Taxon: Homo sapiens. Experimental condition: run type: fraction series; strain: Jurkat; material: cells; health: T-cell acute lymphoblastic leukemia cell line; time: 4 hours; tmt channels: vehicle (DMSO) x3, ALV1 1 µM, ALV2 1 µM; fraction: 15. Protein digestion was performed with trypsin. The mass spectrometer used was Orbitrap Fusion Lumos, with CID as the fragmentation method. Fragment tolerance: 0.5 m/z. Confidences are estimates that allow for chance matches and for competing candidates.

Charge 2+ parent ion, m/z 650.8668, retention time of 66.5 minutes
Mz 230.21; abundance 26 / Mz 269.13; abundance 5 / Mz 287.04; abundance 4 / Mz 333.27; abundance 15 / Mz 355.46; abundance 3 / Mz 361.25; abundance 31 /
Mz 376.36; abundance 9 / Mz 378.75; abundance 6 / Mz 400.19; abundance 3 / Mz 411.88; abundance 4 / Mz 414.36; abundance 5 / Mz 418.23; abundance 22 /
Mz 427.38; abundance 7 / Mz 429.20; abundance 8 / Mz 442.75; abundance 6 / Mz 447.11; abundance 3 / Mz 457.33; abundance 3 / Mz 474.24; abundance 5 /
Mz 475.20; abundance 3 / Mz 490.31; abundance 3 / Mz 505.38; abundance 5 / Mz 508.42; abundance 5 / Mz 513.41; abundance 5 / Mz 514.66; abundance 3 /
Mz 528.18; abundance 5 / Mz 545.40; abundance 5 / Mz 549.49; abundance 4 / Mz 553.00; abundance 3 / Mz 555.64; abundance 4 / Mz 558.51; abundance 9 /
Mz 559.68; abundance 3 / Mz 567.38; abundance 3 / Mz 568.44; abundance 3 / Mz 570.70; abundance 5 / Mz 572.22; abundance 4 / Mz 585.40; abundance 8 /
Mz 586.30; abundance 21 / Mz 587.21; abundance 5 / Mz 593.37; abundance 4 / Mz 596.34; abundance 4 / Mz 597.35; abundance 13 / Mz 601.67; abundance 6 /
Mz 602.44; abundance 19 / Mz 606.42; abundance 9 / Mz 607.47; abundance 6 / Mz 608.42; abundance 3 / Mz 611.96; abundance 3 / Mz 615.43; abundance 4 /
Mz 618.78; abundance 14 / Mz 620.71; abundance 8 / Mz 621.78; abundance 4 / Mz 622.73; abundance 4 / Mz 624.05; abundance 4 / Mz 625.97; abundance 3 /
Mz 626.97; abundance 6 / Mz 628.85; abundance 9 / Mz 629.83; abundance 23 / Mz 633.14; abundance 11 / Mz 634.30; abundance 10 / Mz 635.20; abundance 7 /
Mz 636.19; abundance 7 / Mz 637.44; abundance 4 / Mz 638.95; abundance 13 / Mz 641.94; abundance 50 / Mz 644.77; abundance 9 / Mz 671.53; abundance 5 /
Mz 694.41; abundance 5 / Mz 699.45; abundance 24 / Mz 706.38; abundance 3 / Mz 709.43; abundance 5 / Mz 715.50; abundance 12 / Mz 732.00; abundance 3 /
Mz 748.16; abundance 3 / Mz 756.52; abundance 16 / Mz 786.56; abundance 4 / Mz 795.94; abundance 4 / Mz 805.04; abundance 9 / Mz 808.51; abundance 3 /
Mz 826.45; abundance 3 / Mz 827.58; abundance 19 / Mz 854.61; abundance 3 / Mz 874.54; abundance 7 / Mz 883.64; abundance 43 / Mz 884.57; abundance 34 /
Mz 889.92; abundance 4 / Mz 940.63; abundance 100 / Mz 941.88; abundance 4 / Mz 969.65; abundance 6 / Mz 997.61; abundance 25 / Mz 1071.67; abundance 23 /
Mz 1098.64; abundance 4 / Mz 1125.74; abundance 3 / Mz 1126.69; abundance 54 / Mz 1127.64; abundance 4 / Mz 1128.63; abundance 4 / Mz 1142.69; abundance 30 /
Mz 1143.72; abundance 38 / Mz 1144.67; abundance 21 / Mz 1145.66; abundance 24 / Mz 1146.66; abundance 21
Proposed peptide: [TMT6plex]-MGPALGAGIER (confident)
Elemental formula: C53[13C]4H98N15[15N]O16S
Theoretical neutral mass: 1299.7172 Da
Error: +1.4 ppm
Backbone bonds with an ion: 9 of 10
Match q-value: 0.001
Protein's organism: Homo sapiens
Peptide ends: one end was not made by the enzyme
Stretches of unproven order: G8-I9
Interpreted peaks: 333.27 = a1, 361.25 = b1, 418.23 = b2, 457.33 = y4-NH3, 545.40 = y5, 568.44 = b4-H2O, 585.40 = y6-NH3, 586.30 = b4, 587.21 = b4 13C, 602.44 = y6, 641.94 = prec-H2O^2, 671.53 = a5, 699.45 = b5, 715.50 = y7, 756.52 = b6, 786.56 = y8, 827.58 = b7, 883.64 = y9, 940.63 = y10, 969.65 = a9, 997.61 = b9, 1126.69 = b10, 1127.64 = b10 13C